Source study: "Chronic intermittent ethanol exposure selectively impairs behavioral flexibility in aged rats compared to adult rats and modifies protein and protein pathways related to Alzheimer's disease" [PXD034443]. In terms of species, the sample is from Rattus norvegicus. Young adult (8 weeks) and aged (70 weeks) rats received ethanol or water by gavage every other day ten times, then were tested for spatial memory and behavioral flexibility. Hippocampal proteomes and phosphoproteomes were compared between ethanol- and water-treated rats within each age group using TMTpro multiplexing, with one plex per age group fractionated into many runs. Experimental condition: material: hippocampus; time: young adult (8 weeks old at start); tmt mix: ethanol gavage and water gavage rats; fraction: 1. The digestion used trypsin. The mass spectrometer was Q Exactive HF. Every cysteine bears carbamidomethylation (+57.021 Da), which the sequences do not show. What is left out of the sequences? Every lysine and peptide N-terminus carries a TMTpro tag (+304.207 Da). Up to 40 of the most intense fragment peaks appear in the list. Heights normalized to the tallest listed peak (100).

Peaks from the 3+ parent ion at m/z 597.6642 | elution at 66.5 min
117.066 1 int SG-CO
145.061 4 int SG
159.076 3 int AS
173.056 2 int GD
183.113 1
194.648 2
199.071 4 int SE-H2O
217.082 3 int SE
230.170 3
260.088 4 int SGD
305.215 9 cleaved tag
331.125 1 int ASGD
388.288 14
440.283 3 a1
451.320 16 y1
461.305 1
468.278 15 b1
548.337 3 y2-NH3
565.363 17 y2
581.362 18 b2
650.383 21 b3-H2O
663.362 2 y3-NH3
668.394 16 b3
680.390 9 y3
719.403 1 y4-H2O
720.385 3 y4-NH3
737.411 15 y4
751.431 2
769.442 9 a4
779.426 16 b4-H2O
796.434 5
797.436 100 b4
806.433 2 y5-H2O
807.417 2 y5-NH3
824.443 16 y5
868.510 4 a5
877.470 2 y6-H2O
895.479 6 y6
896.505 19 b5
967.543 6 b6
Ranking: {"YLSEVASGDNK": "99%"}
Mods: only the fixed ones
Precursor mass error: +0.0 ppm
Matched intensity: 93%
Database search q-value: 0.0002
Taxon: Rattus norvegicus